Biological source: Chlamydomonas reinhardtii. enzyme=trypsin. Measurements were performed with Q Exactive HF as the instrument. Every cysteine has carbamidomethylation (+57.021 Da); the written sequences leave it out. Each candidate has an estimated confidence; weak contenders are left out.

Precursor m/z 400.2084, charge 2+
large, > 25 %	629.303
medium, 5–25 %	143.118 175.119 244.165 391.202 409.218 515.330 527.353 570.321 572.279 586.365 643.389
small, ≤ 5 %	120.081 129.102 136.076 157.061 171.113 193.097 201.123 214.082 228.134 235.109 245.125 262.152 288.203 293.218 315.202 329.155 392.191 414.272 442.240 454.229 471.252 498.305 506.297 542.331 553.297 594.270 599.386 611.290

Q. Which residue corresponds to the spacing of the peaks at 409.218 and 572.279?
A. The spacing comes out at 163.061. That corresponds to tyrosine (Y), residue mass 163.063.

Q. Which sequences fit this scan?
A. GLGYFSR, probability 99%

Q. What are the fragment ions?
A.
| m/z | ion |
|---|---|
| 120.081 | immonium F |
| 136.076 | immonium Y |
| 143.118 | a2 |
| 171.113 | b2 |
| 175.119 | y1 |
| 228.134 | b3 |
| 235.109 | internal FS |
| 245.125 | y2-NH3 |
| 262.152 | y2 |
| 392.191 | y3-NH3 |
| 409.218 | y3 |
| 572.279 | y4 |
| 611.290 | y5-H2O |
| 629.303 | y5 |

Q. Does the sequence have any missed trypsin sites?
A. Zero missed sites.

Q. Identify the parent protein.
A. ATP synthase subunit a, chloroplastic (atpI, O63075), residues 148 to 154.

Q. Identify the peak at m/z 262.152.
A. The peak at m/z 262.152 is the ion y2, which here means the last 2 residues (SR), charge 1+.

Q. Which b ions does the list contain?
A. b2 and b3.